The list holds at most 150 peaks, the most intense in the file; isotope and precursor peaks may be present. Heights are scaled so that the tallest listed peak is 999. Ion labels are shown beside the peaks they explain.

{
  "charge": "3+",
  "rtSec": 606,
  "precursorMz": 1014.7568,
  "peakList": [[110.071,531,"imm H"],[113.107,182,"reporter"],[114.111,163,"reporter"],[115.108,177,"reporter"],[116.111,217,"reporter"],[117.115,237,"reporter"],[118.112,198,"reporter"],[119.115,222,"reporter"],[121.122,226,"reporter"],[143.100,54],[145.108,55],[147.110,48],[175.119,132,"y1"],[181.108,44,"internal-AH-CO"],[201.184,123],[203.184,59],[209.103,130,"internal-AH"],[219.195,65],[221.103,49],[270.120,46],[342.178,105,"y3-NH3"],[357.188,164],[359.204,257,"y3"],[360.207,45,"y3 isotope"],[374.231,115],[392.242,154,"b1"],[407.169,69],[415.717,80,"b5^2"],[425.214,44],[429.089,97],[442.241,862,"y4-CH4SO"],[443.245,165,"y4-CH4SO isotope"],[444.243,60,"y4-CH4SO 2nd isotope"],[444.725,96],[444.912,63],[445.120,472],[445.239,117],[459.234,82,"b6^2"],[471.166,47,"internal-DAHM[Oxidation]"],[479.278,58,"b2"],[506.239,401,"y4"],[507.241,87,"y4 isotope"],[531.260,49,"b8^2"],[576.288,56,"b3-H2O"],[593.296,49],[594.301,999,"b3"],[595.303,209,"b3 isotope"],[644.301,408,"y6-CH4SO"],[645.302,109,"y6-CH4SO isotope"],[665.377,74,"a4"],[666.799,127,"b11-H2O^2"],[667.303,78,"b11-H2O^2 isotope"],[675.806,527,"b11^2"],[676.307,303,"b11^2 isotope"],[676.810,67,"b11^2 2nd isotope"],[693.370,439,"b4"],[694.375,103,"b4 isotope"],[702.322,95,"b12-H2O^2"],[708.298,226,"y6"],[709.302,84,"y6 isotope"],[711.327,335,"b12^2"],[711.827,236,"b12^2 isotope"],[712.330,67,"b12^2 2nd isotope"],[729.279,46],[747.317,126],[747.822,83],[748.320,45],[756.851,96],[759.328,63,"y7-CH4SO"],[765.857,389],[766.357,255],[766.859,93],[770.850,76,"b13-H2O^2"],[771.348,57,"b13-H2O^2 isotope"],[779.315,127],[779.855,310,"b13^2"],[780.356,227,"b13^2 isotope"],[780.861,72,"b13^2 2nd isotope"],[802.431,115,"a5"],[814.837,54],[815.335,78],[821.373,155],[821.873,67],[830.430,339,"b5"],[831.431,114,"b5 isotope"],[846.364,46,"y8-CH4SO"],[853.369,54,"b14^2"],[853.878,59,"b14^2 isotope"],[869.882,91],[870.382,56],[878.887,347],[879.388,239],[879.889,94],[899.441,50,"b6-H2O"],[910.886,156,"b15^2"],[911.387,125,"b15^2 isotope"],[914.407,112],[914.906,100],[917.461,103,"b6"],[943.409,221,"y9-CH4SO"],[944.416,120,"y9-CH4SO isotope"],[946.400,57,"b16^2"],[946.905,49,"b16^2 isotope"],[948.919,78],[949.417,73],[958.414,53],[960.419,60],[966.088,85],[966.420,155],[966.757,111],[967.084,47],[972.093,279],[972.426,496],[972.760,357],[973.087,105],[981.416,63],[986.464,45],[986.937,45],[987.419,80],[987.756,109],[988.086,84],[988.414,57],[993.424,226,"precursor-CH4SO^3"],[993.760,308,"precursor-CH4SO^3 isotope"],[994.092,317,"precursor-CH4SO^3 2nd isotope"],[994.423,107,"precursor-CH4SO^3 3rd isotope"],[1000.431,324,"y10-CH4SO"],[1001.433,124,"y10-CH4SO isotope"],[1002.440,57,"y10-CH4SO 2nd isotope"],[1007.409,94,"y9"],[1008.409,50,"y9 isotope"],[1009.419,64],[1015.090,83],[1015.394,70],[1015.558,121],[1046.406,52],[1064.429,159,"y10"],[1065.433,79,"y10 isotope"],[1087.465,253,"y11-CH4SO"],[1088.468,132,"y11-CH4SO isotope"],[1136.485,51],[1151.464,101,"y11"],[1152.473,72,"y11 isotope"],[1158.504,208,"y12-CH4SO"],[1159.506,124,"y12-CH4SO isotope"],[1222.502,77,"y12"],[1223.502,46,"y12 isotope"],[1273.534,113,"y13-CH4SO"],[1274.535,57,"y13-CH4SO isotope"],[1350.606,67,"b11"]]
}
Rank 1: [iTRAQ8plex]-SSDVHSSGSSDAHM[Oxidation]DASGPSDSDM[Oxidation]PSR
Assignment confidence: secure
Elemental formula: C110[13C]7H184N37[15N]O53S2
Theoretical neutral mass: 3041.2518 Da
Explained intensity: 67%
Bonds covered: 19 of 26
Precursor neutral mass: 3041.249 Da

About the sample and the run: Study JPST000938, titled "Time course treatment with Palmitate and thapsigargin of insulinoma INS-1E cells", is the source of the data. The biological source of the sample is Rattus rattus. Recorded for this sample: material: INS-1E insulinoma cells; strain: INS-1E. Protease used: trypsin. The mass spectrometer used was LTQ Orbitrap Velos, with HCD as the fragmentation method.